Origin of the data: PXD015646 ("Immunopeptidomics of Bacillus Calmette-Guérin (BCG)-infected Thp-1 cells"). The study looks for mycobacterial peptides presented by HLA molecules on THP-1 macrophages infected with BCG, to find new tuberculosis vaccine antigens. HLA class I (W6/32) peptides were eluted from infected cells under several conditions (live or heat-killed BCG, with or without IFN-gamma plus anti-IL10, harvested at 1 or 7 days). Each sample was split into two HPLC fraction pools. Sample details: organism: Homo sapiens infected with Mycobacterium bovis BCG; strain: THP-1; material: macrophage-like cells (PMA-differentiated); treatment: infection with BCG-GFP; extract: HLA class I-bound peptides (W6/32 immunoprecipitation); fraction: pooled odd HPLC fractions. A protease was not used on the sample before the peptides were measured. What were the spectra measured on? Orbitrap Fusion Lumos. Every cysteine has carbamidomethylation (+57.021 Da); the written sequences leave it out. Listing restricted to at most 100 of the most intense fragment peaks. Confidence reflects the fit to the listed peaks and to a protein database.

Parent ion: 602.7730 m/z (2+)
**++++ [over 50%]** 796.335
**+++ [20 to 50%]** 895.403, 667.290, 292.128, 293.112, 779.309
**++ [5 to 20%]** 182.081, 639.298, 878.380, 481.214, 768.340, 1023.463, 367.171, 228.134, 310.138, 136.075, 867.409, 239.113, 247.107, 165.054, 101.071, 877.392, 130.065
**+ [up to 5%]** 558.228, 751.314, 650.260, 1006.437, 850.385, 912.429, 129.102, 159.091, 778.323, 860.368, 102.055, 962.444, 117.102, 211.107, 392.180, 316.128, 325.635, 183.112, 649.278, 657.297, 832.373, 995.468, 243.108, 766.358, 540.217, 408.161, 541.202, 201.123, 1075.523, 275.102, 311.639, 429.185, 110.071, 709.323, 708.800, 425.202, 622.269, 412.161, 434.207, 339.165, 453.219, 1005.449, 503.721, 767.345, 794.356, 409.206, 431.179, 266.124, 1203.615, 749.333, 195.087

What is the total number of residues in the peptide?
Number of residues: 9.

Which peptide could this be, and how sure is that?
THQNWEVQY - 99%

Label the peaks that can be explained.
796.34 b6, 895.40 b7, 667.29 b5, 292.13 y2-H2O, 293.11 y2-NH3, 779.31 b6-NH3, 182.08 y1, 639.30 a5, 878.38 b7-NH3, 481.21 b4, 768.34 a6, 1023.46 b8, 367.17 b3, 228.13 VQ internal, 310.14 y2, 136.08 Imm-Y, 867.41 a7, 239.11 b2, 101.07 Imm-Q, 877.39 b7-H2O, 558.23 QNWE internal, 650.26 b5-NH3, 1006.44 b8-NH3, 159.09 Imm-W, 778.32 b6-H2O, 102.06 Imm-E, 392.18 y3-NH3, 316.13 WE internal, 325.64 b5-NH3²⁺, 649.28 b5-H2O, 995.47 a8, 243.11 QN internal, 429.19 QNW internal, 110.07 Imm-H, 453.22 a4, 1005.45 b8-H2O, 503.72 b8-NH3²⁺, 409.21 y3, 266.12 HQ internal

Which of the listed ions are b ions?
b2, b3, b4, b5, b6, b7 and b8.